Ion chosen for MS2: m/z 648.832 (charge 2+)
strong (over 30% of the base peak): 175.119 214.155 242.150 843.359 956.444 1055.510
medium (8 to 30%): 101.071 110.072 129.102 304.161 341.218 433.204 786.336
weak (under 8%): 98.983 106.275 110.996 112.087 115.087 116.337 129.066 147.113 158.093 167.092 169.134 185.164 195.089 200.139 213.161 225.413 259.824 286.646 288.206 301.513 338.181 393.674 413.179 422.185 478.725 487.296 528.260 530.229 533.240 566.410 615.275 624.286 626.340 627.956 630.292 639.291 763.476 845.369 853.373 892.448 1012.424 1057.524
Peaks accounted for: 214.155 [a2], 242.150 [b2], 843.359 [y7], 956.444 [y8], 175.119 [y1], 1055.510 [y9], 341.218 [b3], 101.071 [a1], 433.204 [y3], 304.161 [y2], 110.072 [immonium H], 786.336 [y6], 158.093 [y1-NH3], 185.164 [int LV-CO], 413.179 [y7-H2O^2], 195.089 [int GH], 167.092 [int GH-CO], 393.674 [y6^2], 478.725 [y8^2], 112.087 [immonium R-NH3], 422.185 [y7^2], 528.260 [y9^2], 129.066 [b1], 213.161 [int LV]
Best candidate: (+57.02)-ALVIGHTDEER
Assignment confidence: 0.85
PTMs: carbamidomethylation on the N-terminus | Elemental formula: C54H89N17O20 | Theoretical neutral mass: 1295.6470 Da | Share of listed intensity explained: 78% | Bond coverage: 8 of 10 | Source protein: AAA ATPase forming ring-shaped complexes (arc, A0ABY6I318) | Taxon: Streptomyces peucetius | Order taken from the database: H6-D8

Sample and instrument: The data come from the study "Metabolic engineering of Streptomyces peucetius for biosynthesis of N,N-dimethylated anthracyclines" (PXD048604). Source organism: Streptomyces peucetius subsp. caesius. Digestion of the proteins employed trypsin. Mass spectrometer Q Exactive HF, fragmentation HCD.